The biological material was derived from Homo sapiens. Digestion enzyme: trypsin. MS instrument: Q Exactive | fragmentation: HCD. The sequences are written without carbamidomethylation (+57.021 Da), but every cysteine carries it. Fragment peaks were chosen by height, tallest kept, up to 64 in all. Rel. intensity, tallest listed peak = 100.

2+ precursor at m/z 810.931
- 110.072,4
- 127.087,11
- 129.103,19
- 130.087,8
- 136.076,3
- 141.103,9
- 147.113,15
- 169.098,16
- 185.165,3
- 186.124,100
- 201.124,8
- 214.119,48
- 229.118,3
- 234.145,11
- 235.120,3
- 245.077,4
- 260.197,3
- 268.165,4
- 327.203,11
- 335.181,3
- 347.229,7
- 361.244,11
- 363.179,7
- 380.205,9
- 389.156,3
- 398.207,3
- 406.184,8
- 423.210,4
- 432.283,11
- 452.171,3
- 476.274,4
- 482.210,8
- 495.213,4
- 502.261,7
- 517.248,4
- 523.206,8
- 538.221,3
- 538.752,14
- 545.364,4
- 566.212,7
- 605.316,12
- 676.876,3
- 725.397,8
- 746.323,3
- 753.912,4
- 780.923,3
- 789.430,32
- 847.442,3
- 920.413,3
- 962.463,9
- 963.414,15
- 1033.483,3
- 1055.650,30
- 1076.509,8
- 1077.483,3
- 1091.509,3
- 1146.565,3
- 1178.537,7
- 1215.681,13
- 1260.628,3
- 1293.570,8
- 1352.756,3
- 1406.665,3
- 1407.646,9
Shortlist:
1) (+43.01)-AGPHCPTAQLIATLK [favoured, 80%]
Marked peaks:
m/z 1055.650: y10
m/z 129.103: y1-H2O
m/z 147.113: y1
m/z 963.414: b9
m/z 538.752: b10^2
m/z 1215.681: y11
m/z 361.244: y3
m/z 432.283: y4
m/z 482.210: b9^2
m/z 406.184: b4
m/z 1076.509: b10
m/z 130.087: y1-NH3
m/z 725.397: y13^2
m/z 566.212: b5
m/z 545.364: y5
m/z 753.912: y14^2
m/z 110.072: imm(H)
m/z 1352.756: y12
m/z 452.171: int(GPHC)
m/z 538.221: a5
m/z 260.197: y2
m/z 1260.628: b12
m/z 398.207: int(PTAQ)
m/z 676.876: y12^2